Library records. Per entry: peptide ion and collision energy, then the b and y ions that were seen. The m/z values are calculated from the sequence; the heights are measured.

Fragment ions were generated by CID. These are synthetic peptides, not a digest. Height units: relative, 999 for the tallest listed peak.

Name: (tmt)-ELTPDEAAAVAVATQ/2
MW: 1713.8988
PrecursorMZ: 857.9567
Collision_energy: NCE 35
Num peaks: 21
248.124 11 y2
319.161 43 y3
418.230 43 y4
472.297 32 b2
489.267 138 y5
573.345 53 b3
588.335 32 y6
659.372 32 y7
730.409 11 y8
785.424 999 b5
801.446 21 y9
914.467 21 b6
985.504 21 b7
1056.541 53 b8
1127.578 106 b9
1142.569 43 y12
1226.647 436 b10
1243.616 11 y13
1297.684 191 b11
1396.752 223 b12
1467.789 96 b13

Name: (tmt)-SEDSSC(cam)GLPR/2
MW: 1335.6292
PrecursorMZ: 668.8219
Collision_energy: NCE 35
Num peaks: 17
272.172 60 y2
317.202 50 b1
385.256 20 y3
442.277 40 y4
446.245 110 b2
561.272 899 b3
602.308 40 y5
648.304 100 b4
689.340 50 y6
735.336 40 b5
776.372 999 y7
891.399 130 y8
895.366 30 b6
952.388 170 b7
1020.441 60 y9
1065.472 290 b8
1162.525 50 b9

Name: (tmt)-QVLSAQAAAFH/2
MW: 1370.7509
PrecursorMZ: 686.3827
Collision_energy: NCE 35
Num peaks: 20
303.145 210 y2
358.229 80 b1
374.182 110 y3
445.219 80 y4
457.297 170 b2
458.238 30 y9++
516.257 120 y5
570.381 190 b3
644.315 70 y6
657.413 300 b4
715.352 30 y7
728.450 150 b5
802.384 60 y8
856.509 190 b6
915.468 50 y9
927.546 210 b7
998.583 310 b8
1014.537 40 y10
1069.620 659 b9
1216.689 999 b10

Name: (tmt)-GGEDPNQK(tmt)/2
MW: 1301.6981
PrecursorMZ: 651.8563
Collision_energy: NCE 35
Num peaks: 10
287.192 10 b1
376.276 50 y1
473.256 90 b3
504.334 30 y2
588.283 999 b4
618.377 20 y3
715.430 939 y4
799.378 30 b6
830.457 40 y5
927.437 40 b7

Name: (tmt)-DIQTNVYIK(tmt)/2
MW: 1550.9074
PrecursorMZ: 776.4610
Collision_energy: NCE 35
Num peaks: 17
345.197 729 b1
376.276 829 y1
458.281 420 b2
489.360 440 y2
586.340 859 b3
604.366 20 y8++
652.423 969 y3
687.387 250 b4
751.492 330 y4
801.430 519 b5
865.534 450 y5
900.499 829 b6
966.582 999 y6
1063.562 729 b7
1094.641 599 y7
1176.646 749 b8
1207.725 460 y8

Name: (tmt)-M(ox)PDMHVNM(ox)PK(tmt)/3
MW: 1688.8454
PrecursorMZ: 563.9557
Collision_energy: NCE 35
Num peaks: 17
376.276 80 y1
377.206 40 b1
417.241 40 y5++
429.196 400 b5++
473.328 599 y2
474.258 160 b2
478.730 240 b6++
535.752 320 b7++
551.291 999 y7++
589.285 519 b3
609.269 360 b8++
620.364 80 y3
657.331 40 y9++
720.326 80 b4
734.407 280 y4
833.475 80 y5
857.385 80 b5

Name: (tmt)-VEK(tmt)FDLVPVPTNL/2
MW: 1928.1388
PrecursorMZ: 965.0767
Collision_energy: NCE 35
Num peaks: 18
347.193 10 y3
444.245 380 y4
458.281 10 b2
595.863 80 b6++
640.366 280 y6
645.397 370 b7++
693.924 150 b8++
739.435 40 y7
743.458 679 b9++
791.984 20 b10++
815.539 20 b3
842.508 60 b11++
852.519 30 y8
899.529 220 b12++
1077.635 160 b5
1190.719 140 b6
1289.787 999 b7
1485.908 420 b9

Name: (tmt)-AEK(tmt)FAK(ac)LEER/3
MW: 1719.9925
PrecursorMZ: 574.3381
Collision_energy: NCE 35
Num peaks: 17
175.119 50 y1
301.207 10 b1
304.162 260 y2
394.258 40 b3++
430.250 30 b2
467.753 60 y7++
503.310 80 b5++
546.288 20 y4
588.363 320 b6++
644.905 200 b7++
646.382 50 y8++
709.426 999 b8++
710.904 70 y9++
716.394 30 y5
773.948 240 b9++
787.508 30 b3
934.499 20 y7

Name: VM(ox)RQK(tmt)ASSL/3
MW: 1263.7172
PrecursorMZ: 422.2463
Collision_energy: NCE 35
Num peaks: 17
132.102 70 y1
202.110 20 b3++
219.134 300 y2
247.111 40 b2
266.139 40 b4++
306.166 120 y3
377.203 50 y4
403.212 40 b3
431.763 30 y6++
444.768 330 b5++
480.287 849 b6++
509.814 450 y7++
523.803 999 b7++
531.271 30 b4
567.319 689 b8++
583.332 250 y8++
734.461 20 y5

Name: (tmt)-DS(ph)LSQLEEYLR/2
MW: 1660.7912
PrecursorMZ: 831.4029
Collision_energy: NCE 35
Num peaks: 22
288.203 20 y2
345.197 579 b1
451.266 310 y3
475.751 20 y7++
512.195 110 b2
575.809 50 y9++
580.309 500 y4
625.280 50 b3
659.308 50 y10++
709.352 320 y5
712.312 50 b4
822.436 999 y6
840.370 80 b5
950.494 190 y7
953.454 130 b6
1037.526 599 y8
1082.497 270 b7
1150.610 799 y9
1211.539 190 b8
1317.609 290 y10
1374.603 80 b9
1487.687 110 b10

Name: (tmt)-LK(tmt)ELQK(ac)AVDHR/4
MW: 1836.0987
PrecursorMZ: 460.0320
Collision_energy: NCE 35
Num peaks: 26
156.593 40 y2++
175.119 40 y1
214.106 20 y3++
263.640 80 y4++
299.159 60 y5++
312.178 500 y2
350.760 30 b2++
384.212 80 y6++
414.272 999 b6+++
415.281 320 b3++
427.205 250 y3
437.952 70 b7+++
448.241 20 y7++
470.974 30 b8+++
471.823 210 b4++
504.783 20 y8++
509.317 20 b9+++
526.273 460 y4
535.852 629 b5++
555.003 70 b10+++
597.310 350 y5
620.905 589 b6++
656.424 480 b7++
705.958 30 b8++
763.471 110 b9++
767.416 80 y6